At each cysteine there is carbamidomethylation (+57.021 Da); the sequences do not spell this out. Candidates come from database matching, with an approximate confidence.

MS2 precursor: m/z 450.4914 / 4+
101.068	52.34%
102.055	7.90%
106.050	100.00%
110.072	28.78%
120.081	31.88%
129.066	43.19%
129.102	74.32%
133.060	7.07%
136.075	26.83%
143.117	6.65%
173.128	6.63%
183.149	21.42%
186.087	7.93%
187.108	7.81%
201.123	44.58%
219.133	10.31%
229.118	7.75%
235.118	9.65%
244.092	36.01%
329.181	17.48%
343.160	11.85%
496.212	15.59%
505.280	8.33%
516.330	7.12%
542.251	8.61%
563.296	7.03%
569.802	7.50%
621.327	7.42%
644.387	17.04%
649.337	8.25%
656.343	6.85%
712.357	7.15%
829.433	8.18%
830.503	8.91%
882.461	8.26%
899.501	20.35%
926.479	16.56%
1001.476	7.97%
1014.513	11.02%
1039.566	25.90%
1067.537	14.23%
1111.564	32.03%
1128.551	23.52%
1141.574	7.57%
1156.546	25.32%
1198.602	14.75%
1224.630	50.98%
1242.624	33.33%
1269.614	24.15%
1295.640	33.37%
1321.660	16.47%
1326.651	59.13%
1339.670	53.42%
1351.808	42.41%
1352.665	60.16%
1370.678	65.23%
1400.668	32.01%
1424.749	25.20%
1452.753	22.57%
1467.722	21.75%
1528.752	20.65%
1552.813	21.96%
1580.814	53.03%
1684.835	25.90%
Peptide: GADINAPDKHHITPLLS (confident, 99%)
PTMs: none
Chemical formula: C79H127N23O25
Monoisotopic mass: 1797.9373 Da
Precursor mass error: -0.5 ppm
Share of listed intensity explained: 39%
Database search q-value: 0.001
Protein's organism: Mus musculus
Neutral mass: 1797.936 Da
Order not shown by the fragments: G1-A2, I4-A6, P7-H11, I12-T13
Fragment ions: 106.050 -> y1, 219.133 -> y2, 129.066 -> b2, 244.092 -> b3, 542.251 -> b6, 1156.546 -> b11, 1370.678 -> b13, 1467.722 -> b14, 1580.814 -> b15, 201.123 -> y2-H2O, 899.501 -> y8-H2O, 1424.749 -> y13-H2O, 1001.476 -> b10-H2O, 1352.665 -> b13-H2O, 1128.551 -> a11, 1552.813 -> a15, 343.160 -> internal DIN, 110.072 -> imm(H)

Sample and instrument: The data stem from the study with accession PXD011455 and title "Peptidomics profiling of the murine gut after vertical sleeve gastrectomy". Sample origin: Mus musculus. The sample: extract: 80% acetonitrile supernatant, HLB solid phase extraction, reduced and alkylated peptides. Undigested sample; no protease applied. MS used: Q Exactive.